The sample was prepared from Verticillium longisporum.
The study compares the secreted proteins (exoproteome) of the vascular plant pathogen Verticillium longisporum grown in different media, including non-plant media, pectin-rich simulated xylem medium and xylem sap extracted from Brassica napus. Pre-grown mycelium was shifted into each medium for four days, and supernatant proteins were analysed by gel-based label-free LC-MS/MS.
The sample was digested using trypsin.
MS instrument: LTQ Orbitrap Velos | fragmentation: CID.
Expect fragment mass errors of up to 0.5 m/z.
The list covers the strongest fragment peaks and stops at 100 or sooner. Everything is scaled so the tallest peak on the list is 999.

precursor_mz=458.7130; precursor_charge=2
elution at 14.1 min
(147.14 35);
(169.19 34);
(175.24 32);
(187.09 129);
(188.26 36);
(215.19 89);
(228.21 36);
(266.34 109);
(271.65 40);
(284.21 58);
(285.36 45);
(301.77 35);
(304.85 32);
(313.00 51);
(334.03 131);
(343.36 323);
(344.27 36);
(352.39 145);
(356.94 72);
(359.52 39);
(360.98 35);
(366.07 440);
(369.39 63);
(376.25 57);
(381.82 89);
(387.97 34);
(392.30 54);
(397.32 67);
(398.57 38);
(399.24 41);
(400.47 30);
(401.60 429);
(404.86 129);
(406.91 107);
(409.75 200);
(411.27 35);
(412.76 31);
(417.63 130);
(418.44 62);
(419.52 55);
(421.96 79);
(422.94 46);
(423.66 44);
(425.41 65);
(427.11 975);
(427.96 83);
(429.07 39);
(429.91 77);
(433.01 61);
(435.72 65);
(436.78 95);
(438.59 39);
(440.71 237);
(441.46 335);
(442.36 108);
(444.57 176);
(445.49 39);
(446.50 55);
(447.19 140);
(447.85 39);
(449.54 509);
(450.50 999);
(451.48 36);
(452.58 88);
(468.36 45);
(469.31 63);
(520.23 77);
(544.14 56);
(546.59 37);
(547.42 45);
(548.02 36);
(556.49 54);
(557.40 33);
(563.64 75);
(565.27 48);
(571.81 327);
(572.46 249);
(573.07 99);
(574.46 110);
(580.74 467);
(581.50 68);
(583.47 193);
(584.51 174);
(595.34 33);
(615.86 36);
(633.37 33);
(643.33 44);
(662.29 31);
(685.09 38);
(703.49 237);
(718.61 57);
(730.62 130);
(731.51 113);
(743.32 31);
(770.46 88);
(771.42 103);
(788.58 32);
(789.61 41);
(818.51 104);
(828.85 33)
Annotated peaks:
147.14	y1
169.19	b2-H2O
187.09	b2
266.34	y2-H2O
284.21	y2
334.03	b3
366.07	y6++
397.32	y3
401.60	y7++
449.54	precursor-H2O++
468.36	y4
520.23	b5
583.47	y5
633.37	b6
730.62	y6
770.46	b7
Candidates:
#1 DAM[+15.9949]DAIHK 99%
Mods: oxidation on M3
Calculated mass: 915.4120 Da
Intensity explained: 22%
Observed mass: 915.411 Da